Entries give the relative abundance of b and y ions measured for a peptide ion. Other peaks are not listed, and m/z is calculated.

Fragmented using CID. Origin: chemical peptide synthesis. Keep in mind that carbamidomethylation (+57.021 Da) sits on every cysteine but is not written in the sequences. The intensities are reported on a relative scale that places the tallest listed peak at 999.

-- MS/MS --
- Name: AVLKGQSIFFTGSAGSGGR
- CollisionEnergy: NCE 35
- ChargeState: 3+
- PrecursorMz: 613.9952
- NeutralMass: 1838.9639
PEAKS
175.119; 7 = y1
232.140; 20 = y2
235.160; 5 = b5^2
284.197; 21 = b3
289.162; 148 = y3
296.146; 7 = y7^2
299.190; 1 = b6^2
342.706; 12 = b7^2
375.180; 46 = y9^2
376.194; 191 = y4
399.248; 27 = b8^2
412.292; 33 = b4
433.215; 999 = y5
448.715; 81 = y10^2
469.313; 8 = b5
472.782; 95 = b9^2
504.252; 183 = y6
522.249; 134 = y11^2
546.316; 184 = b10^2
591.284; 173 = y7
596.840; 570 = b11^2
597.372; 570 = b6
622.307; 12 = y13^2
625.351; 26 = b12^2
648.306; 428 = y8
668.867; 92 = b13^2
684.404; 36 = b7
686.336; 109 = y14^2
704.385; 610 = b14^2
714.847; 23 = y15^2
732.896; 137 = b15^2
749.354; 141 = y9
776.412; 265 = b16^2
778.894; 5 = y16^2
797.488; 196 = b8
804.923; 28 = b17^2
833.433; 39 = b18^2
835.436; 22 = y17^2
896.422; 49 = y10
944.556; 132 = b9
1043.490; 29 = y11
1091.625; 46 = b10
1192.672; 6 = b11

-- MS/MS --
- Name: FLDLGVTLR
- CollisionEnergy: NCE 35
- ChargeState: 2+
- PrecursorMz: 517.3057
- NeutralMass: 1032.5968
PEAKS
175.119; 15 = y1
261.160; 229 = b2
273.174; 3 = y5^2
288.203; 45 = y2
329.716; 5 = y6^2
376.187; 300 = b3
387.229; 12 = y7^2
389.251; 233 = y3
488.319; 159 = y4
489.271; 277 = b4
545.341; 633 = y5
546.292; 207 = b5
645.361; 172 = b6
658.425; 197 = y6
746.408; 37 = b7
773.452; 999 = y7
859.492; 23 = b8
886.536; 34 = y8

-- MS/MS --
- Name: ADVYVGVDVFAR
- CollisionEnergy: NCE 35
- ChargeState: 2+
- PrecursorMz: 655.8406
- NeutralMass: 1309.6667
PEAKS
187.071; 3 = b2
246.156; 73 = y2
286.140; 108 = b3
382.208; 4 = y7^2
393.224; 239 = y3
449.203; 146 = b4
492.293; 441 = y4
513.274; 81 = y9^2
548.271; 512 = b5
562.809; 131 = y10^2
605.293; 139 = b6
607.320; 298 = y5
620.322; 50 = y11^2
704.361; 220 = b7
706.388; 144 = y6
763.410; 999 = y7
819.388; 371 = b8
862.478; 443 = y8
918.457; 192 = b9
1025.542; 208 = y9
1065.525; 115 = b10
1124.610; 16 = y10
1136.562; 47 = b11

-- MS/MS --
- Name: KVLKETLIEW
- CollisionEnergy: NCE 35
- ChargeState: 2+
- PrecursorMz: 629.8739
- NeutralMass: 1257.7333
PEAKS
205.097; 178 = y1
228.171; 29 = b2
334.140; 125 = y2
341.255; 115 = b3
350.224; 11 = b6^2
447.224; 60 = y3
463.308; 68 = b8^2
469.350; 82 = b4
516.292; 27 = y8^2
527.829; 514 = b9^2
560.308; 35 = y4
565.826; 11 = y9^2
598.392; 284 = b5
661.356; 43 = y5
699.440; 91 = b6
790.398; 23 = y6
812.524; 225 = b7
918.493; 74 = y7
925.608; 999 = b8
1031.577; 165 = y8
1054.651; 472 = b9
1130.646; 177 = y9

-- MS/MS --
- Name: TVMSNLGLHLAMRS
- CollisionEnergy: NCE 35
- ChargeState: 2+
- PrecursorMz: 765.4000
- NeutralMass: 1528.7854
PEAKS
262.151; 37 = y2
332.164; 18 = b3
393.191; 107 = y3
414.231; 6 = y7^2
419.196; 13 = b4
442.742; 24 = y8^2
464.229; 311 = y4
477.247; 11 = b9^2
499.284; 34 = y9^2
533.239; 28 = b5
533.789; 10 = b10^2
556.306; 70 = y10^2
569.308; 10 = b11^2
577.313; 310 = y5
599.822; 370 = y11^2
646.323; 89 = b6
665.342; 999 = y12^2
703.344; 81 = b7
712.879; 516 = b13^2
714.372; 689 = y6
816.428; 31 = b8
827.456; 171 = y7
884.477; 905 = y8
953.487; 202 = b9
997.561; 239 = y9
1066.571; 244 = b10
1111.604; 133 = y10
1137.609; 154 = b11
1198.636; 175 = y11
1268.649; 73 = b12
1329.677; 151 = y12
1424.750; 1 = b13

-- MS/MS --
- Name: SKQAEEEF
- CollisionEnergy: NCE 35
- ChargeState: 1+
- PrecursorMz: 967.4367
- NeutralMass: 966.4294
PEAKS
295.129; 4 = y2
344.193; 80 = b3
415.230; 130 = b4
424.171; 7 = y3
544.273; 324 = b5
553.214; 8 = y4
624.251; 25 = y5
673.315; 456 = b6
752.310; 157 = y6
802.358; 999 = b7
880.405; 15 = y7

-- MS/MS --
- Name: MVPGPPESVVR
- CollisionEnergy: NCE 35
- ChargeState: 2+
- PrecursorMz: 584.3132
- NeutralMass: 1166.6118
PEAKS
175.119; 1 = y1
231.116; 11 = b2
274.187; 1 = y2
295.169; 1 = y5^2
328.169; 1 = b3
343.695; 1 = y6^2
373.256; 1 = y3
385.190; 3 = b4
392.222; 12 = y7^2
420.732; 1 = y8^2
460.288; 2 = y4
469.259; 999 = y9^2
482.243; 1 = b5
518.793; 3 = y10^2
579.296; 1 = b6
589.330; 1 = y5
686.383; 1 = y6
708.339; 1 = b7
783.436; 9 = y7
795.371; 1 = b8
840.457; 5 = y8
894.439; 1 = b9
937.510; 52 = y9
993.507; 2 = b10

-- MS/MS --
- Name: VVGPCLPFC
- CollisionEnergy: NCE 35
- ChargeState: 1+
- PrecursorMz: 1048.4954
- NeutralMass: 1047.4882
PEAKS
326.117; 42 = y2
423.170; 527 = y3
513.249; 47 = b5
536.254; 98 = y4
626.333; 999 = b6
723.386; 62 = b7
793.337; 387 = y6
850.359; 812 = y7
870.454; 331 = b8
949.427; 21 = y8

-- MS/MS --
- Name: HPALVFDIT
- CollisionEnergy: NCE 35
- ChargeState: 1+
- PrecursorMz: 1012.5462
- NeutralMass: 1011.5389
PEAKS
306.156; 3 = b3
348.177; 2 = y3
419.240; 24 = b4
495.245; 28 = y4
518.309; 121 = b5
594.313; 13 = y5
665.377; 97 = b6
707.397; 47 = y6
778.435; 91 = y7
780.404; 244 = b7
875.487; 439 = y8
893.488; 999 = b8

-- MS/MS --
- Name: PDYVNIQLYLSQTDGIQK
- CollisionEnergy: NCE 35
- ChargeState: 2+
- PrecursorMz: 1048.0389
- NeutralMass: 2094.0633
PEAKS
376.150; 138 = b3
388.255; 9 = y3
445.277; 340 = y4
475.219; 138 = b4
560.304; 106 = y5
589.262; 139 = b5
633.340; 16 = y11^2
661.352; 227 = y6
697.370; 30 = y12^2
702.346; 399 = b6
789.410; 156 = y7
830.404; 190 = b7
860.467; 42 = y15^2
876.442; 999 = y8
941.999; 83 = y16^2
943.488; 334 = b8
989.526; 717 = y9
1106.552; 269 = b9
1152.589; 994 = y10
1219.636; 386 = b10
1265.674; 574 = y11
1306.668; 101 = b11
1393.732; 851 = y12
1434.726; 106 = b12
1506.816; 205 = y13
1535.774; 51 = b13
1620.859; 302 = y14
1650.801; 175 = b14
1707.822; 20 = b15
1719.928; 44 = y15
1820.906; 63 = b16
1882.991; 10 = y16
1948.965; 50 = b17
1998.018; 2 = y17

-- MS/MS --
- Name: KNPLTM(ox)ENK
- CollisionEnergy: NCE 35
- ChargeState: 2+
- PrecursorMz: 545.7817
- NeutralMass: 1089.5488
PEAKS
227.145; 6 = b4^2
243.145; 27 = b2
261.156; 25 = y2
269.121; 1 = y4^2
340.198; 2 = b3
376.186; 7 = y6^2
390.198; 15 = y3
424.713; 30 = y7^2
453.282; 23 = b4
472.729; 117 = b8^2
481.734; 72 = y8^2
537.234; 999 = y4
554.330; 9 = b5
638.281; 21 = y5
701.365; 22 = b6
751.365; 14 = y6
830.408; 53 = b7
848.418; 159 = y7
944.451; 170 = b8
962.461; 112 = y8